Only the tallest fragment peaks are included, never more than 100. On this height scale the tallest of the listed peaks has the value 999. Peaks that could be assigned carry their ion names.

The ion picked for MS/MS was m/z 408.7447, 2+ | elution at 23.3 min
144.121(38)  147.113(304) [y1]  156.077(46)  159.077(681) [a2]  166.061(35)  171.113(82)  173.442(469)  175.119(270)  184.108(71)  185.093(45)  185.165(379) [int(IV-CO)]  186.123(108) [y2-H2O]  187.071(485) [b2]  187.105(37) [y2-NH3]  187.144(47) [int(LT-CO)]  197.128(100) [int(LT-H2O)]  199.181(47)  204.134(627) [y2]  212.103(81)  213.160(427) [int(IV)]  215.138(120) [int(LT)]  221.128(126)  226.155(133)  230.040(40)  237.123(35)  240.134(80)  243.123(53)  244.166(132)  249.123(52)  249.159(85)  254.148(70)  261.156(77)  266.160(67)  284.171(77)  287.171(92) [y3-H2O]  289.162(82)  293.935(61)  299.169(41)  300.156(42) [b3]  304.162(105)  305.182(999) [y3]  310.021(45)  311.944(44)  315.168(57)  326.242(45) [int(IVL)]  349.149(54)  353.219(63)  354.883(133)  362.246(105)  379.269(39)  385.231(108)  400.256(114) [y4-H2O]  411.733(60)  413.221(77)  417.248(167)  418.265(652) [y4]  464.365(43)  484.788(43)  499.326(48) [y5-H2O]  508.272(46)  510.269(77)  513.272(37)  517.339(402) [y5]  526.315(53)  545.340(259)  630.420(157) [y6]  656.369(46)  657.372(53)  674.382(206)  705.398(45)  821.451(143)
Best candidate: GEIVLTGK
Confidence: confident
PTMs: none; Elemental formula: C36H65N9O12; Theoretical neutral mass: 815.4753 Da; Share of listed intensity explained: 57%; Cleavages seen: 6 of 7; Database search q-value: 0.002; Species: Clostridioides difficile; Neutral mass: 815.475 Da; Order not shown by the fragments: G1-E2
Probable second peptide in the scan: AVQTFEKLER, charge 3, m/z 407.56; its peaks: b2 171.113, y1 175.119, b3 299.169, y2 304.162, y3 417.248, y4 545.340, y5 674.382, y6 821.451

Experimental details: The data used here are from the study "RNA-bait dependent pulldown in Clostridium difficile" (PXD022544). The sample is from Clostridioides difficile 630. Proteolysis was carried out with trypsin. Which instrument and fragmentation? Orbitrap Fusion and HCD.